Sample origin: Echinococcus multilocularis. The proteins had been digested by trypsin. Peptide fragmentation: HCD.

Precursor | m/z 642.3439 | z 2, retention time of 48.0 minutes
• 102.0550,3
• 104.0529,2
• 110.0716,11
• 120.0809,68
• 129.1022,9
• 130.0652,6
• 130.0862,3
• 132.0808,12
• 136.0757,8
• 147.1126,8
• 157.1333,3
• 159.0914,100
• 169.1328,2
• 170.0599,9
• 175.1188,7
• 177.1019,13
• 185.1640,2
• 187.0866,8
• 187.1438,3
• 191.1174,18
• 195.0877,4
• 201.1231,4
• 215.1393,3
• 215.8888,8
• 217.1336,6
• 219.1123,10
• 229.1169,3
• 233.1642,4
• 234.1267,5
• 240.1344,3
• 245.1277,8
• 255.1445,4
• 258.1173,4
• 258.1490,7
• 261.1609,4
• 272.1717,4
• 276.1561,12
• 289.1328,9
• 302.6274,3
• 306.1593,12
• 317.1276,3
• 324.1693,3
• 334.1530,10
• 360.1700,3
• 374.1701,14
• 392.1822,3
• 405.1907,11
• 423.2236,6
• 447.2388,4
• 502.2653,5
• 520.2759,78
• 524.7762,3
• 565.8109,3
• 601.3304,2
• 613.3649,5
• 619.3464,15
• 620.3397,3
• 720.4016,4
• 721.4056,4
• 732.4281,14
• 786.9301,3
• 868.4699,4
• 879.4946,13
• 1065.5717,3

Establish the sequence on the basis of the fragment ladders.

The precursor ion (m/z 642.3439, charge 2+) has a neutral mass of 1282.673 Da.

y ions: C-terminus first, starting mass water plus a proton (19.018):
y1 147.1126: +128.0948 = K
y2 276.1561: +129.0435 = E
y3 423.2236: +147.0675 = F
y4 520.2759: +97.0523 = P
y5 619.3464: +99.0705 = V
y6 732.4281: +113.0817 = L/I
y7 879.4946: +147.0665 = F
y8 1065.5717: +186.0771 = W
MH+ - last y ion: 218.11 = perhaps A + F (order unknown)

The b ladder begins at 1.007 (a proton) and is read from the N-terminus:
b2 219.1123: +218.1050 = perhaps A + F (order unknown)
b3 405.1907: +186.0784 = W

That gives (218.1050 Da)WFLVPFEK; these steps do not settle the rest. I and L are not distinguished.

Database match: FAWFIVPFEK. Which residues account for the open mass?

FA accounts for the 218.1050 gap (calc. 218.106).
Its calculated mass is 1282.675 Da, and the precursor gives 1282.673.

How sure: 99%
Fragment assignments: 102.0550 imm E, 120.0809 imm F, 129.1022 y1-H2O+, 130.0862 y1-NH3+, 147.1126 y1+, 159.0914 imm W, 191.1174 a2+, 217.1336 int(PF-CO), 219.1123 b2+, 233.1642 int(FI-CO), 245.1277 int(PF), 261.1609 int(FI), 276.1561 y2+, 306.1593 int(WF-CO), 334.1530 int(WF), 374.1701 int(PFE), 405.1907 b3+, 423.2236 y3+, 447.2388 int(WFI), 502.2653 y4-H2O+, 520.2759 y4+, 524.7762 y8-NH3++, 601.3304 y5-H2O+, 619.3464 y5+, 732.4281 y6+, 879.4946 y7+, 1065.5717 y8+